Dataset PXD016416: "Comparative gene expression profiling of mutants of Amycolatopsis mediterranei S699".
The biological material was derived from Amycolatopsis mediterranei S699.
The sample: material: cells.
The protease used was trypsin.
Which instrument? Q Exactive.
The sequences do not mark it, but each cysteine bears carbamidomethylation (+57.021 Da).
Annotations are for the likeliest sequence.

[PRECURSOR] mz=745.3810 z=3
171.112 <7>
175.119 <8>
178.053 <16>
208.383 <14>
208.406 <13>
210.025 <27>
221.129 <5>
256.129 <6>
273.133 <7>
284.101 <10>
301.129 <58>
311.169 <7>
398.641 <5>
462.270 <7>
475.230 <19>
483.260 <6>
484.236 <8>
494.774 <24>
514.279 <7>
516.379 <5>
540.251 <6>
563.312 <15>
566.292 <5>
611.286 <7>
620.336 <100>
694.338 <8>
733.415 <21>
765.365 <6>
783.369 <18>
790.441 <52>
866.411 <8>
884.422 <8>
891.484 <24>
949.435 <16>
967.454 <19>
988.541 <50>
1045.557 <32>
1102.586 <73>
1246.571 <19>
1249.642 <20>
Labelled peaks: y1 at 175.119, y4 at 462.270, y5 at 563.312, y6 at 620.336, y7 at 733.415, y8 at 790.441, y9 at 891.484, y10 at 988.541, y10 2+ at 494.774, y11 at 1045.557, y12 at 1102.586, y13 at 1249.642, b2 at 301.129, b5 at 540.251, b6 at 611.286, b8 at 783.369, b9 at 884.422, b13 at 1246.571, y11-H2O 2+ at 514.279, b7-H2O at 694.338, b8-H2O at 765.365, b9-H2O at 866.411, b10-H2O at 967.454, b10-H2O 2+ at 484.236, a2 at 273.133, internal GI at 171.112, internal GPT at 256.129, internal PAAA at 311.169
Ranking:
- YHPAAATATTFGGPTGIGTSSLR (secure)
Modifications: none
Elemental formula: C98H152N28O32
Theoretical neutral mass: 2233.1127 Da
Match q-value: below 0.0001
Protein's organism: Amycolatopsis mediterranei
Order not shown by the fragments: Y1-H2, P3-A5, T7-A8, S20-L22